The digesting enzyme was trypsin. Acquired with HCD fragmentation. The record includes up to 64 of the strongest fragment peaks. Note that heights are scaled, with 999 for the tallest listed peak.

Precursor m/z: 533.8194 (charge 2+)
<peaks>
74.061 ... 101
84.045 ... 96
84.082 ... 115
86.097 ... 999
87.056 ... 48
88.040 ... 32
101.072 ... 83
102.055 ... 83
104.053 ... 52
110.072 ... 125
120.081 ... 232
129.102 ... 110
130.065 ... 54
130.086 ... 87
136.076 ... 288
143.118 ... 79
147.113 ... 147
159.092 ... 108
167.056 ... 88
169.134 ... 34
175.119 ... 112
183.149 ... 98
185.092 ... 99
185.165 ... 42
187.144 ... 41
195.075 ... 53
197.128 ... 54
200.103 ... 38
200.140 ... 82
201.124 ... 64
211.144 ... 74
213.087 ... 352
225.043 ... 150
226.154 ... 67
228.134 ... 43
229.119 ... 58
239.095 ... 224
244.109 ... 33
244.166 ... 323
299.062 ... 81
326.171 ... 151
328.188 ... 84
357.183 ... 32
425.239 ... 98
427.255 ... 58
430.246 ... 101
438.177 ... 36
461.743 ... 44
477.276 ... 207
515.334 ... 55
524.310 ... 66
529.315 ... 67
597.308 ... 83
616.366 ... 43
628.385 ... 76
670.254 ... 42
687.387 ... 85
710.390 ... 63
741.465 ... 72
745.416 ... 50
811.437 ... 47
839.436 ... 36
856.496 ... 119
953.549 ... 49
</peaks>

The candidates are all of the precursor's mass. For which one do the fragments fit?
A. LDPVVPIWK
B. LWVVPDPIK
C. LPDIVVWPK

C = LPDIVVWPK. Looking at matched b and y ions, we get 8 for A, 4 for B and 11 for C.

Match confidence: confident, 99%
Assigned peaks:
84.082 K-NH3 immonium
86.097 L/I immonium
88.040 D immonium
129.102 y(1)-H2O
130.086 y(1)-NH3
147.113 y(1)
159.092 W immonium
183.149 a(2)
211.144 b(2)
226.154 y(2)-H2O
244.166 y(2)
326.171 b(3)
328.188 int DIV
425.239 int PDIV
427.255 int DIVV
430.246 y(3)
477.276 y(8)(2+)
524.310 int PDIVV
529.315 y(4)
628.385 y(5)
710.390 int PDIVVW
741.465 y(6)
856.496 y(7)
953.549 y(8)